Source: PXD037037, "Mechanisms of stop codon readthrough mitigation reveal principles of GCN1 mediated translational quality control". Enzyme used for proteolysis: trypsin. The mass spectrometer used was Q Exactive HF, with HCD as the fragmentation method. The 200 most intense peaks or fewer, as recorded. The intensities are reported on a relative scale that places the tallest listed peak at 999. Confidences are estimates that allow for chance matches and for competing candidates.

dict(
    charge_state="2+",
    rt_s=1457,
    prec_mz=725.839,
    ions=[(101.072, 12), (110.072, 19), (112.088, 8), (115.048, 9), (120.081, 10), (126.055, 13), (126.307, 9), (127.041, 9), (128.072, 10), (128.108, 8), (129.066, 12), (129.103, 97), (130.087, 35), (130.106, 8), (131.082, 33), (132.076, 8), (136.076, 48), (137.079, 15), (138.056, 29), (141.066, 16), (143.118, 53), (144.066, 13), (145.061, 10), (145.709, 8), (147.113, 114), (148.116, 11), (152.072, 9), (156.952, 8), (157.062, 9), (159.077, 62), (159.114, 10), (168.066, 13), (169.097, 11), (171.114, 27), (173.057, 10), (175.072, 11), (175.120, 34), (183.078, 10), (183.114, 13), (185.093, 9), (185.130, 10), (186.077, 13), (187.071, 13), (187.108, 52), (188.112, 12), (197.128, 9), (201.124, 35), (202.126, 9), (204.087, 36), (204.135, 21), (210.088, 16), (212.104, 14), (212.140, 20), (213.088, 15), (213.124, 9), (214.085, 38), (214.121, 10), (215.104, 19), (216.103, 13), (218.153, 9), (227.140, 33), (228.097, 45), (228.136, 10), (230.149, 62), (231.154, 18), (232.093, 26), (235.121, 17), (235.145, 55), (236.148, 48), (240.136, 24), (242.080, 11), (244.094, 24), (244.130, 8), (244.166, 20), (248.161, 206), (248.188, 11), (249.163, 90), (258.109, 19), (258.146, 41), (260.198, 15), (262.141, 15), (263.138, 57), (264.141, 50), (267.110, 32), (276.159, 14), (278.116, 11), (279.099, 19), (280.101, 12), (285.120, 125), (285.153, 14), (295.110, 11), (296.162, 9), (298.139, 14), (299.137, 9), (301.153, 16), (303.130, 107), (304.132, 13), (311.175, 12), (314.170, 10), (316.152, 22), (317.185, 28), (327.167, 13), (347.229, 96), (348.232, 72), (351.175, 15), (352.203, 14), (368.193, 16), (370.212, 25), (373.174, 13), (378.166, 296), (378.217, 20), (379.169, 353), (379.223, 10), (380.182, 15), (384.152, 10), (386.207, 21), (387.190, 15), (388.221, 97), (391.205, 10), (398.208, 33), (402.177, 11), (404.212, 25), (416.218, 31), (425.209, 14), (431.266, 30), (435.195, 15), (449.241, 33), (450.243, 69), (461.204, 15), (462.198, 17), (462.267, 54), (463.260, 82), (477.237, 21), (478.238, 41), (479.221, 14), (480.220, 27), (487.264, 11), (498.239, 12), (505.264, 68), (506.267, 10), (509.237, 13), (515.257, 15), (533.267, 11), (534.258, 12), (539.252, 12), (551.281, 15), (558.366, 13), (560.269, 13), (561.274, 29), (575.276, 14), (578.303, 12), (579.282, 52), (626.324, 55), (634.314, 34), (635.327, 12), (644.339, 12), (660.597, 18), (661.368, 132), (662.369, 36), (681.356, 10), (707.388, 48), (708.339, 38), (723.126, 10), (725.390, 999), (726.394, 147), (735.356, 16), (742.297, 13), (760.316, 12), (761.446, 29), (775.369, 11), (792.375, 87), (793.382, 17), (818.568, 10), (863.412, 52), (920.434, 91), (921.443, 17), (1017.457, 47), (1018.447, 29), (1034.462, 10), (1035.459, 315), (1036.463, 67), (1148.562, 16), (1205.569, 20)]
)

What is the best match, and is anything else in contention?
ASSGIN[+0.9840]GAGTETQEK
Certainty: 99%

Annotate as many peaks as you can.
imm. Q at 101.072, y1-H2O at 129.103, y1-NH3 at 130.087, y1-H2O 13C at 130.106, a2 at 131.082, b2-H2O at 141.066, y1 at 147.113, y1 13C at 148.116, b2 at 159.077, int(SSG-H2O) at 214.085, b3-H2O at 228.097, int(SSG) at 232.093, int(N[+0.9840]GA) at 244.094, y2-H2O at 258.146, y2 at 276.159, b4-H2O at 285.120, b4 at 303.130, b4 13C at 304.132, int(SGIN[+0.9840]) at 373.174, y3-H2O at 386.207, y3-NH3 at 387.190, a5 at 388.221, b5-H2O at 398.208, y3 at 404.212, b5 at 416.218, y4 at 505.264, y4 13C at 506.267, y10-H2O²⁺ at 509.237, y5 at 634.314, y6 at 735.356, y7 at 792.375, y7 13C at 793.382, y8 at 863.412, y9 at 920.434, y9 13C at 921.443, y10-H2O at 1017.457, y10-NH3 at 1018.447, y10 at 1035.459, y10 13C at 1036.463, y11 at 1148.562, y12 at 1205.569

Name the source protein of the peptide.
fumarate reductase (NADH) (CELE_F48E8.3, Q09567, Caenorhabditis elegans), residues 50 to 64.

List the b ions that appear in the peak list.
b2, b4 and b5.

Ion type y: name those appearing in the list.
y1, y2, y3, y4, y5, y6, y7, y8, y9, y10, y11 and y12.

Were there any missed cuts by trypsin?
Zero.